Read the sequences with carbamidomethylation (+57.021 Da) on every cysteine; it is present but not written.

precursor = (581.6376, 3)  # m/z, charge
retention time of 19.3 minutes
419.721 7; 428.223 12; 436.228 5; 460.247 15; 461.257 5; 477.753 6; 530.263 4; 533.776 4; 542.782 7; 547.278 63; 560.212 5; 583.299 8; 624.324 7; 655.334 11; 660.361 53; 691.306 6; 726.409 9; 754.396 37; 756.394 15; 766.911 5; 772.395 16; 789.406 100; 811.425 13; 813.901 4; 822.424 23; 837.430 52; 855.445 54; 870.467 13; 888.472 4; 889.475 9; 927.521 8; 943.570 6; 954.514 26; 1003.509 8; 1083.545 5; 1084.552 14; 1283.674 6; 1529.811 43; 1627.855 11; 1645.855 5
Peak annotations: b8^2 428.22, y8-NH3^2 436.23, y4 460.25, b9^2 477.75, b10-NH3^2 533.78, y5 547.28, b6 655.33, y6 660.36, b7 754.40, y14-H2O^2 756.39, y7 789.41, y15-NH3^2 813.90, y15^2 822.42, b8-H2O 837.43, b8 855.45, y8-H2O 870.47, y8 888.47, b9 954.51, b10 1083.55, b12 1283.67, y14 1529.81
Sequence: VNMRPGVTVEISANQK
Est. probability: 0.99
Modified residues: none | Share of listed intensity explained: 78% | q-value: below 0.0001 | Protein: Large ribosomal subunit protein uL6 alpha-beta domain-containing protein (PDIGIT_LOCUS110, A0A9W4XJ65) | Residues: 128-143 | Stretches of unproven order: M3-G6, A13-K16

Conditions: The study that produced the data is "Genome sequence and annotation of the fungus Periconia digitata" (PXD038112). The sample derives from Periconia digitata. Conditions of this sample: strain: Y3 (CNCM I-4278); material: mycelium. For digestion, trypsin was used. Source instrument: timsTOF Pro.